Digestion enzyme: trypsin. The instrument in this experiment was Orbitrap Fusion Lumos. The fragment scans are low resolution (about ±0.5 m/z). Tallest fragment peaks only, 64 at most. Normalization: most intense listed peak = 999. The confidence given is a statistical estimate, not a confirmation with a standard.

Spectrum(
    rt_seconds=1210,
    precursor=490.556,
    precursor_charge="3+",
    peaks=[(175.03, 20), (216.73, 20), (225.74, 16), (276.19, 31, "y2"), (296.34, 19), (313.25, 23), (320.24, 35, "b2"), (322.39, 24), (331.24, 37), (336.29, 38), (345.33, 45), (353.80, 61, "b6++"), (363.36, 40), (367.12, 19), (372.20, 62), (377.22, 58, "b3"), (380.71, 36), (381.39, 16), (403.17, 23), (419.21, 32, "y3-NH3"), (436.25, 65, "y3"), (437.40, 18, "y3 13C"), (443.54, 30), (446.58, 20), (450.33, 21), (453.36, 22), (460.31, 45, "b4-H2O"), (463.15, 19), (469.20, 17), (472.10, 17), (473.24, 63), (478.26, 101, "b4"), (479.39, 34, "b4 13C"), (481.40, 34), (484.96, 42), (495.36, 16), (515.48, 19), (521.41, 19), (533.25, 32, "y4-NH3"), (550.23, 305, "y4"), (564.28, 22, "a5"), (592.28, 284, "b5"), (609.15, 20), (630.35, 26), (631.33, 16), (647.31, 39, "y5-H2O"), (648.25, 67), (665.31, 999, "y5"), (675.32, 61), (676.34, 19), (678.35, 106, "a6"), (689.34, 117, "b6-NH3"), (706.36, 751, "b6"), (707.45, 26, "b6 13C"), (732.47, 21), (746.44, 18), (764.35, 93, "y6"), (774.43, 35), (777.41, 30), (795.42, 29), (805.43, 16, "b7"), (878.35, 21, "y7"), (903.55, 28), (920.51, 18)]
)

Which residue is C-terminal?
That is arginine (R).

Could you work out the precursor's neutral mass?
Mass (neutral) 1468.646 Da, computed as (m/z − 1.00728) × 3.

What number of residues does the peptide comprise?
12 residues.

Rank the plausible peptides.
{"RYGTNNVDNC[+57.0215]TR": "99%"}

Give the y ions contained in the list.
y2, y3, y4, y5, y6 and y7.

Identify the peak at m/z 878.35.
Identity of m/z 878.35: y7 - the last 7 residues (NVDNCTR), charge 1+.

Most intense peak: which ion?
What appears at m/z 665.31 is y5, namely the last 5 residues (DNCTR), charge 1+.